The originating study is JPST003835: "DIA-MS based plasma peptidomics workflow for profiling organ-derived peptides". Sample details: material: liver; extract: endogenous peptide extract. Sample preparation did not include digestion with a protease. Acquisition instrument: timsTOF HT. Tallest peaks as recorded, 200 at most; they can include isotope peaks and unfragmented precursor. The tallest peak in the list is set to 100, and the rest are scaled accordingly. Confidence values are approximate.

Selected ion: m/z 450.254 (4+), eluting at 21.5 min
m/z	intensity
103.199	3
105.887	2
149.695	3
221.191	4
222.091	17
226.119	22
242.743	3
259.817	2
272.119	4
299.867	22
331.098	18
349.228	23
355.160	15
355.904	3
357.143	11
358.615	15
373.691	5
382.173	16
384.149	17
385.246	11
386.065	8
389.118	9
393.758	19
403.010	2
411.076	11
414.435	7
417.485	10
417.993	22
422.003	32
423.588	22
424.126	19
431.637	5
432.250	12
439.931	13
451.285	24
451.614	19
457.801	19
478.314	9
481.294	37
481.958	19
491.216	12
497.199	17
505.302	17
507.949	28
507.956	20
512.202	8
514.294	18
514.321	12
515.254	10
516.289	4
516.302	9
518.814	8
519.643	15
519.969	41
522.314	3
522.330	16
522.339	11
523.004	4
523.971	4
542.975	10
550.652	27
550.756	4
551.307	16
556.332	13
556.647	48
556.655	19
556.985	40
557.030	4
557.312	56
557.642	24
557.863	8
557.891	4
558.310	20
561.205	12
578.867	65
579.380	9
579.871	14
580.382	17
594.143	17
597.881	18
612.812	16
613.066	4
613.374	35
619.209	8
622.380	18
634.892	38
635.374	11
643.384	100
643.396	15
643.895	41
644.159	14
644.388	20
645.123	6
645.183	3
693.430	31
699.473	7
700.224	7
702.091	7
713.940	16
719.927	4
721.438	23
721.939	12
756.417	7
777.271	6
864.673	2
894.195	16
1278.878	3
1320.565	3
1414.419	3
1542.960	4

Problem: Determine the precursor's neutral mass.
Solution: Applying (m/z − 1.00728) × 4 yields 1796.987 Da.

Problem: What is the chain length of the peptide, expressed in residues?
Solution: It has 15 residues.

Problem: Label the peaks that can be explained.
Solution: [(643.384, "y10++"), (578.867, "y9++"), (481.294, "y12+++"), (721.438, "y12++"), (457.801, "y7++"), (393.758, "y6++"), (522.330, "y8++"), (519.643, "y13+++"), (721.939, "y12++ iso1"), (357.143, "b3+"), (385.246, "y6-NH3++"), (699.473, "y5+")]

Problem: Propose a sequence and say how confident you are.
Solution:
#1 [Acetyl]-AQDGVELEKSVRRLR [very high, 99%]

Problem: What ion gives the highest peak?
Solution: m/z 643.384 is identified as y10++, representing the last 10 residues (ELEKSVRRLR), charge 2+.